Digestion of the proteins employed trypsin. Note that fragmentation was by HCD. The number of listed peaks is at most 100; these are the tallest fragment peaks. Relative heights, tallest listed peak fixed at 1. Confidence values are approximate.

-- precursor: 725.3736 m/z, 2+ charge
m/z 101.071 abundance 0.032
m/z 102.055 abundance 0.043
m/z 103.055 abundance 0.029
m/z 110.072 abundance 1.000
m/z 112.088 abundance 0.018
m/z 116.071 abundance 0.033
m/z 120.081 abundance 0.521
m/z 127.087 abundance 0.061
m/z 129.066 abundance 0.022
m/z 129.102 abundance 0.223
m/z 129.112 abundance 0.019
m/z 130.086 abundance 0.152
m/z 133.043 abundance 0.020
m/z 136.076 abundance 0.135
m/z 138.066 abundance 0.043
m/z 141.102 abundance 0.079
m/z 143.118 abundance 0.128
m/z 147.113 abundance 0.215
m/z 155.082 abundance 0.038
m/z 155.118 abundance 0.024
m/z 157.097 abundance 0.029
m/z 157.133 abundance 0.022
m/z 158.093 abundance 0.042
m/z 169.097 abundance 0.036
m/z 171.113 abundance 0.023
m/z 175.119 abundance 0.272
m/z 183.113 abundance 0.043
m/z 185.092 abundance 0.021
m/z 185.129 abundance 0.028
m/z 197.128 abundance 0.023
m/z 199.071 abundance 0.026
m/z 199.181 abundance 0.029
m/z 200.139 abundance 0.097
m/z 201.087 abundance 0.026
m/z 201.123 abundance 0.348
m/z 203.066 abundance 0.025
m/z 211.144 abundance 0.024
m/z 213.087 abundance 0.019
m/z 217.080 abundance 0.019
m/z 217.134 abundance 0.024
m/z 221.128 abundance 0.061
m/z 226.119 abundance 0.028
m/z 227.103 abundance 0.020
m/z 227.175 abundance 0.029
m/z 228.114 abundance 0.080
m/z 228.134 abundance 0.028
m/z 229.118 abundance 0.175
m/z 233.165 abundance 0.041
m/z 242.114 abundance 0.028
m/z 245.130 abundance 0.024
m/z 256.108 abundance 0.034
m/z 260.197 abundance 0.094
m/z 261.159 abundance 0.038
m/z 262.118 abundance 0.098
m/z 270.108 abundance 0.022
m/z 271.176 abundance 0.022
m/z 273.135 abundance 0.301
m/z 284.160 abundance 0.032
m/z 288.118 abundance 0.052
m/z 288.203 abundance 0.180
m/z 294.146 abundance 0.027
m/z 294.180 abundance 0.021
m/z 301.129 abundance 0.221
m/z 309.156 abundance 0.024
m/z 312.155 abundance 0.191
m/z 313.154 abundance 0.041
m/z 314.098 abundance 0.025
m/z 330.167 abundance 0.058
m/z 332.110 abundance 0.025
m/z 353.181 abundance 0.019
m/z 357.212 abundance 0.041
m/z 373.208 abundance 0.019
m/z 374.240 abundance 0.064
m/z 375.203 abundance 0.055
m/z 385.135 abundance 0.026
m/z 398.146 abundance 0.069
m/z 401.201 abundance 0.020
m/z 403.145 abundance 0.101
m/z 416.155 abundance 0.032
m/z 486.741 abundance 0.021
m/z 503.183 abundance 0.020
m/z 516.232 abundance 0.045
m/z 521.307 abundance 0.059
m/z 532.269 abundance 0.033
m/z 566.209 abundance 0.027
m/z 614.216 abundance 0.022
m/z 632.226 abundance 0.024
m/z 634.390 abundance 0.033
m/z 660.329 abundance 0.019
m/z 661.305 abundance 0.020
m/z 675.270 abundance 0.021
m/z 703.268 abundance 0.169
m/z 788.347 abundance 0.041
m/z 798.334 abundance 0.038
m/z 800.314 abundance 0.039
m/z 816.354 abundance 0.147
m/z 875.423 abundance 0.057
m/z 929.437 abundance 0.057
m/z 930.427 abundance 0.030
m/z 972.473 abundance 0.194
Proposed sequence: HYDSEAILFNIK
ID confidence: 99%
Modified residues: none
Precursor mass error: +1.8 ppm
Explained intensity: 59%
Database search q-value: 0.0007
Measured neutral mass: 1448.733 Da
Specificity: one end was not made by the enzyme
Fragment assignments:
y1 147.113
y2 260.197
y3 374.240
y4 521.307
y5 634.390
b2 301.129
b3 416.155
b4 503.183
b5 632.226
b6 703.268
b7 816.354
b8 929.437
y1-H2O 129.102
y1-NH3 130.086
y3-NH3 357.212
b3-H2O 398.146
b5-H2O 614.216
b7-H2O 798.334
a2 273.135
a6 675.270
int. AI-CO 157.133
int. AI 185.129
int. SE-H2O 199.071
int. IL-CO 199.181
int. NI-CO 200.139
int. EA 201.087
int. DS 203.066
int. SE 217.080
int. IL 227.175
int. NI 228.134
int. LF-CO 233.165
int. LF 261.159
int. FN 262.118
int. SEA-H2O 270.108
int. SEA 288.118
int. DSE-H2O 314.098
int. DSE 332.110
int. LFN 375.203
int. SEAI 401.201
int. DSEA 403.145
immonium E 102.055
immonium H 110.072
immonium F 120.081
immonium Y 136.076